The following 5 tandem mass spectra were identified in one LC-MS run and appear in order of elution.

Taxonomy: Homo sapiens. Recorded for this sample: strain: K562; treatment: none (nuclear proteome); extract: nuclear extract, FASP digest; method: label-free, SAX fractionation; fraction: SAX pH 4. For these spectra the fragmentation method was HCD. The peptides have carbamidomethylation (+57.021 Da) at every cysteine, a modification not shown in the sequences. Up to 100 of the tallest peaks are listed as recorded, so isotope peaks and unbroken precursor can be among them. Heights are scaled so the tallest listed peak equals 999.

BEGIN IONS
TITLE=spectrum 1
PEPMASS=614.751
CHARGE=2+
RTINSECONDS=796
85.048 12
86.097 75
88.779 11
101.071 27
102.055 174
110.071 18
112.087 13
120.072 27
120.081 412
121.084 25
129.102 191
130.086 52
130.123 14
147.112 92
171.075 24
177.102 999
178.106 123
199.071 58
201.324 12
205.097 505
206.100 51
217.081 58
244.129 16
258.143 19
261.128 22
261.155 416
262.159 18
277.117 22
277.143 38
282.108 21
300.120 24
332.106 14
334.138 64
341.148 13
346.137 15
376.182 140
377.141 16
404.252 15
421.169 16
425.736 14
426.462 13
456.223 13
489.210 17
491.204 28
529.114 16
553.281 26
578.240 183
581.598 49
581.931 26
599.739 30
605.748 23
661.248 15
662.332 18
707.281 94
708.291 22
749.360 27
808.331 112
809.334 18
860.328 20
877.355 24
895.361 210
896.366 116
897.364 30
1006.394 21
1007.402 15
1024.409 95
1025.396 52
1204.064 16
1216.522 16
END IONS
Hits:
#1 GFESTESDN[Deamidated]NK (probable, 95%)
Peak labels: 102.055 [imm(E)], 120.081 [imm(F)], 121.084 [imm(F) iso1], 129.102 [y1-H2O], 130.086 [y1-NH3], 147.112 [y1], 177.102 [a2], 178.106 [a2 iso1], 199.071 [ES-H2O internal], 205.097 [b2], 206.100 [b2 iso1], 217.081 [ES internal], 244.129 [y2-NH3], 261.155 [y2], 262.159 [y2 iso1], 277.117 [FE internal], 332.106 [ESD internal], 334.138 [b3], 376.182 [y3], 421.169 [b4], 491.204 [y4], 578.240 [y5], 605.748 [parent-H2O²⁺], 707.281 [y6], 808.331 [y7], 809.334 [y7 iso1], 877.355 [y8-H2O], 895.361 [y8], 896.366 [y8 iso1], 897.364 [y8 iso2], 1006.394 [y9-H2O], 1007.402 [y9-H2O iso1], 1024.409 [y9]

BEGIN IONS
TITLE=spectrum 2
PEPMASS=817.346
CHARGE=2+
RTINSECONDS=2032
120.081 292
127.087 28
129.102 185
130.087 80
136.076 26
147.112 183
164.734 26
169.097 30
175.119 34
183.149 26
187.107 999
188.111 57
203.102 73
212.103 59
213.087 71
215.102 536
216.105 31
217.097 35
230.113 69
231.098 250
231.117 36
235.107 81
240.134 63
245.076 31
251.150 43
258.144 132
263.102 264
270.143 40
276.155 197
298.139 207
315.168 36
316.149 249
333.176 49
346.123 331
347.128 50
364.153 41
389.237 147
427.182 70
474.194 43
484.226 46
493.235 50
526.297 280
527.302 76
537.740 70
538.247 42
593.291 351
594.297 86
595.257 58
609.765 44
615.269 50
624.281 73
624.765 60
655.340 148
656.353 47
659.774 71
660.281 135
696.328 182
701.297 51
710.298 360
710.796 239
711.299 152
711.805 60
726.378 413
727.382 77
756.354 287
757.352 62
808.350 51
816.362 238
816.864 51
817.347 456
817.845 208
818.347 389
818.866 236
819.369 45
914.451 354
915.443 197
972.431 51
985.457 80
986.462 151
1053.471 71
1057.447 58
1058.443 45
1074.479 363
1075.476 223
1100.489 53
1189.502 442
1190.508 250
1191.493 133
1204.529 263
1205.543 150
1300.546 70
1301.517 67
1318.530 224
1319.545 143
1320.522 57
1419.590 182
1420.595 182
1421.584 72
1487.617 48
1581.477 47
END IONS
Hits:
#1 DVTEDCGMAEHLEK (confident, 99%)
Peak labels: 129.102 [y1-H2O], 130.087 [y1-NH3], 147.112 [y1], 187.107 [a2], 188.111 [a2 iso1], 203.102 [TE-CO internal], 213.087 [TE-H2O internal], 215.102 [b2], 216.105 [b2 iso1], 231.098 [TE internal], 245.076 [ED internal], 251.150 [HL internal], 258.144 [y2-H2O], 276.155 [y2], 298.139 [b3-H2O], 316.149 [b3], 346.123 [TED internal], 347.128 [TED internal iso1], 389.237 [y3], 427.182 [b4-H2O], 526.297 [y4], 527.302 [y4 iso1], 537.740 [y9²⁺], 538.247 [y9²⁺ iso1], 595.257 [y10²⁺], 655.340 [y5], 659.774 [y11²⁺], 701.297 [y12-H2O²⁺], 710.298 [y12²⁺], 710.796 [y12²⁺ iso1], 711.299 [y12²⁺ iso2], 711.805 [y12²⁺ iso3], 726.378 [y6], 727.382 [y6 iso1], 808.350 [parent-H2O²⁺], 817.347 [parent²⁺], 817.845 [parent²⁺ iso1], 818.347 [parent²⁺ iso2], 914.451 [y8], 1057.447 [y9-NH3], 1058.443 [y9-NH3 iso1], 1074.479 [y9], 1075.476 [y9 iso1], 1189.502 [y10], 1190.508 [y10 iso1], 1300.546 [y11-H2O], 1301.517 [y11-NH3], 1318.530 [y11], 1319.545 [y11 iso1], 1419.590 [y12], 1420.595 [y12 iso1]

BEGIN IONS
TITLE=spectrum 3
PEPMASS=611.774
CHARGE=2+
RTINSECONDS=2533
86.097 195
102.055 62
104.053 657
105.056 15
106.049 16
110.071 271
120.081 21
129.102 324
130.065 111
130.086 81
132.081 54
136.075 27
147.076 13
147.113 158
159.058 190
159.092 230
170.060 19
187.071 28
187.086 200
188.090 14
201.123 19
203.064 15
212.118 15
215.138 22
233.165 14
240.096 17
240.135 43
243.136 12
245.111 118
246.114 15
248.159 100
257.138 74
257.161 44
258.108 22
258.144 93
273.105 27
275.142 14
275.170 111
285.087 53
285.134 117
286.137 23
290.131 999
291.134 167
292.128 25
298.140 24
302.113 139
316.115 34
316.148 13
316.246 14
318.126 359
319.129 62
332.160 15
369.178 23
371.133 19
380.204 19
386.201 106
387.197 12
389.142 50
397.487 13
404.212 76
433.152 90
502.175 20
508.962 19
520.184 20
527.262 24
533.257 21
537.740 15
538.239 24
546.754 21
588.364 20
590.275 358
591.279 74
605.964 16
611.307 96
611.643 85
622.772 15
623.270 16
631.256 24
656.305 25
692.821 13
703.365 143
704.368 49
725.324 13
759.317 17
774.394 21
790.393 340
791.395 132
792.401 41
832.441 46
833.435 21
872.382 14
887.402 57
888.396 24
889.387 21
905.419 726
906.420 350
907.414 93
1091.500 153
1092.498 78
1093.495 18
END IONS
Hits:
#1 MWDSLGEEQK (confident, 99%)
Peak labels: 86.097 [imm(L/I)], 102.055 [imm(E)], 104.053 [imm(M)], 105.056 [imm(M) iso1], 129.102 [y1-H2O], 130.086 [y1-NH3], 147.113 [y1], 159.092 [imm(W)], 187.071 [GE internal], 201.123 [SL internal], 203.064 [DS internal], 240.096 [EQ-H2O internal], 257.161 [y2-H2O], 258.108 [EQ internal], 258.144 [y2-NH3], 275.170 [y2], 290.131 [a2], 291.134 [a2 iso1], 298.140 [DSL-H2O internal], 302.113 [WD internal], 316.115 [GEE internal], 316.148 [DSL internal], 318.126 [b2], 319.129 [b2 iso1], 371.133 [WDS-H2O internal], 386.201 [y3-H2O], 389.142 [WDS internal], 404.212 [y3], 433.152 [b3], 502.175 [b4-H2O], 520.184 [b4], 533.257 [y4], 537.740 [y9-NH3²⁺], 590.275 [y5], 591.279 [y5 iso1], 703.365 [y6], 704.368 [y6 iso1], 790.393 [y7], 791.395 [y7 iso1], 792.401 [y7 iso2], 887.402 [y8-H2O], 905.419 [y8], 906.420 [y8 iso1], 1091.500 [y9], 1092.498 [y9 iso1], 1093.495 [y9 iso2]
Apparently also in the isolation window: HFLEESEKEDLNITK/3 at m/z 611.31, with 248.159 [y2], 285.134 [b2], 527.262 [b4], 656.305 [b5], 832.441 [y7], 872.382 [b7]

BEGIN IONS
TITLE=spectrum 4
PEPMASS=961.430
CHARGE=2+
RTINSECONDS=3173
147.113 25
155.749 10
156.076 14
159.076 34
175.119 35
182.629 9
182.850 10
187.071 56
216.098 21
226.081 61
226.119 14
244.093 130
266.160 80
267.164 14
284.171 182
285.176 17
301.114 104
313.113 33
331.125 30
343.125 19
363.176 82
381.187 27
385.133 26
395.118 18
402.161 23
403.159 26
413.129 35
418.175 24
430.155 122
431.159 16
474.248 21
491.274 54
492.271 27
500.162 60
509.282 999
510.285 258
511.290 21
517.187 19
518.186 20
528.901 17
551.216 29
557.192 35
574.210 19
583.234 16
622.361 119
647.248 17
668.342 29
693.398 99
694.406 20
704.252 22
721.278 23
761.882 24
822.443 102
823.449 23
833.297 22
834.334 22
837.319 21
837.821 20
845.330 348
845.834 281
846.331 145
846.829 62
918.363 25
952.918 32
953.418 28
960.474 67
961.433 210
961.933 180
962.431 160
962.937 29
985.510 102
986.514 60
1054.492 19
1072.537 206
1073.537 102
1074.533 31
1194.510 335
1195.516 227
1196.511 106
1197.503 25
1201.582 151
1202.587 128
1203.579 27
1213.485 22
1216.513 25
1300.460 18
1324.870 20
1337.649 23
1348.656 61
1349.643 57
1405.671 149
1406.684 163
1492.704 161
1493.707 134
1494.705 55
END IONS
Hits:
#1 DANESGFESYEALPQHK (confident, 99%)
Peak labels: 147.113 [y1], 159.076 [a2], 187.071 [b2], 216.098 [NE-CO internal], 226.081 [NE-H2O internal], 226.119 [PQ internal], 244.093 [NE internal], 266.160 [y2-H2O], 267.164 [y2-H2O iso1], 284.171 [y2], 285.176 [y2 iso1], 301.114 [b3], 313.113 [NES-H2O internal], 331.125 [NES internal], 363.176 [PQH internal], 402.161 [a4], 413.129 [b4-NH3], 430.155 [b4], 431.159 [b4 iso1], 491.274 [y4-H2O], 500.162 [b5-NH3], 509.282 [y4], 510.285 [y4 iso1], 511.290 [y4 iso2], 517.187 [b5], 574.210 [b6], 622.361 [y5], 693.398 [y6], 694.406 [y6 iso1], 704.252 [b7-NH3], 721.278 [b7], 822.443 [y7], 823.449 [y7 iso1], 833.297 [b8-NH3], 952.918 [parent-NH3²⁺], 953.418 [parent-NH3²⁺ iso1], 961.433 [parent²⁺], 961.933 [parent²⁺ iso1], 962.431 [parent²⁺ iso2], 962.937 [parent²⁺ iso3], 985.510 [y8], 986.514 [y8 iso1], 1072.537 [y9], 1073.537 [y9 iso1], 1074.533 [y9 iso2], 1201.582 [y10], 1202.587 [y10 iso1], 1348.656 [y11], 1405.671 [y12], 1406.684 [y12 iso1], 1492.704 [y13], 1493.707 [y13 iso1], 1494.705 [y13 iso2]

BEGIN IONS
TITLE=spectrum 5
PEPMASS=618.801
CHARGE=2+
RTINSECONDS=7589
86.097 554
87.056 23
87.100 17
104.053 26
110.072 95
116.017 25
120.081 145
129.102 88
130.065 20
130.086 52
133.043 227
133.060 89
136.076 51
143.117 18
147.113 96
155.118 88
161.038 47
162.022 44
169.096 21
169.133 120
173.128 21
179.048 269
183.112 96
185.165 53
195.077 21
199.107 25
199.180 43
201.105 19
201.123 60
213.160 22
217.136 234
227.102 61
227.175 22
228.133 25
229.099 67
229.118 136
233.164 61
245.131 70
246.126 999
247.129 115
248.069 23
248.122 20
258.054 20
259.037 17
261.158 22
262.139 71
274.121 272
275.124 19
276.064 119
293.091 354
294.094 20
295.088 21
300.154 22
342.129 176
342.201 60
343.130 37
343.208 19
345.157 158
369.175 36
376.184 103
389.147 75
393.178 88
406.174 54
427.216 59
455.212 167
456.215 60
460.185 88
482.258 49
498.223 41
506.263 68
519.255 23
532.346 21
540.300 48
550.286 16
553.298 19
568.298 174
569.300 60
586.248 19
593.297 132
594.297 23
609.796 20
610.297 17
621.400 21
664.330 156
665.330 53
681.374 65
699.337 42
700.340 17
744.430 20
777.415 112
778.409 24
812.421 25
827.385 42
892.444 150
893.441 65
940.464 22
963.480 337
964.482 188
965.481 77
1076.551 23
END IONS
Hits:
#1 CLADLASLMDK (confident, 99%)
Peak labels: 86.097 [imm(L/I)], 87.100 [imm(L/I) iso1], 104.053 [imm(M)], 129.102 [y1-H2O], 130.086 [y1-NH3], 133.043 [a1], 147.113 [y1], 173.128 [SL-CO internal], 183.112 [SL-H2O internal], 201.123 [SL internal], 217.136 [LM-CO internal], 229.118 [DL internal], 245.131 [LM internal], 246.126 [a2], 247.129 [a2 iso1], 262.139 [y2], 274.121 [b2], 275.124 [b2 iso1], 300.154 [LAD internal], 345.157 [b3], 393.178 [y3], 460.185 [b4], 506.263 [y4], 593.297 [y5], 594.297 [y5 iso1], 609.796 [parent-H2O²⁺], 610.297 [parent-H2O²⁺ iso1], 664.330 [y6], 665.330 [y6 iso1], 777.415 [y7], 892.444 [y8], 893.441 [y8 iso1], 963.480 [y9], 964.482 [y9 iso1], 965.481 [y9 iso2]